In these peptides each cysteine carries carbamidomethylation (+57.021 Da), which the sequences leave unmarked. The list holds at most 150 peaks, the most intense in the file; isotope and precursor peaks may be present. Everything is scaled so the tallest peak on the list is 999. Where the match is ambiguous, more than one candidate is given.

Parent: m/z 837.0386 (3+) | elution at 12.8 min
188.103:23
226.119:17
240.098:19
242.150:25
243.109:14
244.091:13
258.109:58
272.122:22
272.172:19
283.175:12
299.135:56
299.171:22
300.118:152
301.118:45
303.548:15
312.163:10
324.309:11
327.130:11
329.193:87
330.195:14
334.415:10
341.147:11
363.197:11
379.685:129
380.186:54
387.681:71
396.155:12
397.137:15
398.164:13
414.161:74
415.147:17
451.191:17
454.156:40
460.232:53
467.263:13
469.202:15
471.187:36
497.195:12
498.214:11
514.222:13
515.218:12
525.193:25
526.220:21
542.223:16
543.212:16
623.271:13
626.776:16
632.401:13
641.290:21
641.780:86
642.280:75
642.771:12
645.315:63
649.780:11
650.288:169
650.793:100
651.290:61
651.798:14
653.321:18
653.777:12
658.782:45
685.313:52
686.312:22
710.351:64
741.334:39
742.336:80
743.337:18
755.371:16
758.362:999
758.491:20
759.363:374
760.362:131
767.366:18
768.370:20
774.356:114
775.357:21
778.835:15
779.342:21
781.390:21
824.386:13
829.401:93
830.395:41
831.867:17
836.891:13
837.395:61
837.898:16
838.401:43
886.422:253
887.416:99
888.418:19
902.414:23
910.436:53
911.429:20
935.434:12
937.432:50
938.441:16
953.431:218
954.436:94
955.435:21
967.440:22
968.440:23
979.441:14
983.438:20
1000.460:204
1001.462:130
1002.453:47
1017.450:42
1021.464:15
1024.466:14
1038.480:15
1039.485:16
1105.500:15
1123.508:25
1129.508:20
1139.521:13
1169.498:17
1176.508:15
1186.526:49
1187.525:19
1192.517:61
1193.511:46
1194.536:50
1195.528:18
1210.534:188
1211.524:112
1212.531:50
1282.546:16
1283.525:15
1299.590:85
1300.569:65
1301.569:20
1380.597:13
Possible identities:
- GDAGPAGP[+15.9949]KGEP[+15.9949]GSP[+15.9949]GENGAP[+15.9949]GQMGPR [weak, 50%]
- GDAGP[+15.9949]AGPKGEP[+15.9949]GSP[+15.9949]GENGAP[+15.9949]GQMGPR [very weak, 25%]
The fragments leave the site open.
Measured neutral mass: 2508.094 Da
Matched peaks for the first candidate: y7+ at 758.362 | y7+ M+1 at 759.363 | y9+ at 886.422 | b11+ at 953.431 | y10+ at 1000.460 | b14+ at 1210.534 | y13++ at 650.288 | internal GEP[+15.9949] at 300.118 | y7+ M+2 at 760.362 | y10+ M+1 at 1001.462 | y7++ at 379.685 | y13++ M+1 at 650.793 | b11+ M+1 at 954.436 | y8+ at 829.401 | y3+ at 329.193 | y13-NH3++ at 641.780 | y13+ at 1299.590 | y13-NH3++ M+1 at 642.280 | internal P[+15.9949]GEN at 414.161 | y6+ at 645.315 | y13++ M+2 at 651.290 | b14-H2O+ at 1192.517 | internal P[+15.9949]GS at 258.109 | internal P[+15.9949]GQ at 299.135 | y7++ M+1 at 380.186 | y4+ at 460.232 | y12+ at 1186.526 | b14-H2O+ M+1 at 1193.511 | b4+ at 301.118 | y7-NH3+ at 741.334 | b13+ at 1123.508 | internal P[+15.9949]K at 242.150 | internal GP[+15.9949]K at 299.171 | y13-H2O++ at 641.290 | y16++ M+1 at 779.342 | b7+ at 526.220 | b11+ M+2 at 955.435 | y10-NH3+ at 983.438 | y11+ at 1129.508 | internal P[+15.9949]GS-H2O at 240.098 | y2+ at 272.172 | y12+ M+1 at 1187.525 | b9+ at 767.366 | internal AGP at 226.119 | b6-H2O+ at 451.191 | b19-H2O++ at 831.867 | y12-NH3+ at 1169.498 | y13-NH3+ at 1282.546 | internal P[+15.9949]GENGA at 542.223 | b6+ at 469.202 | y16++ at 778.835 | b13-H2O+ at 1105.500 | y13++ M+3 at 651.798 | y3+ M+1 at 330.195 | internal NGA at 243.109 | b16+ at 1380.597 | internal PAGP[+15.9949]K at 467.263 | b3+ at 244.091 | b5+ at 398.164 | b10+ at 824.386 | b11-H2O+ at 935.434 | b15-NH3++ at 653.777 | internal DAGP at 341.147 | y3-NH3+ at 312.163

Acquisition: The sample was prepared from Homo sapiens. Experimental condition: material: aortic valve leaflet; extract: 4 M guanidine hydrochloride extract (core matrisome), deglycosylated. Digested with trypsin. The peptide ions were fragmented by HCD; the mass spectrometer was Q Exactive HF.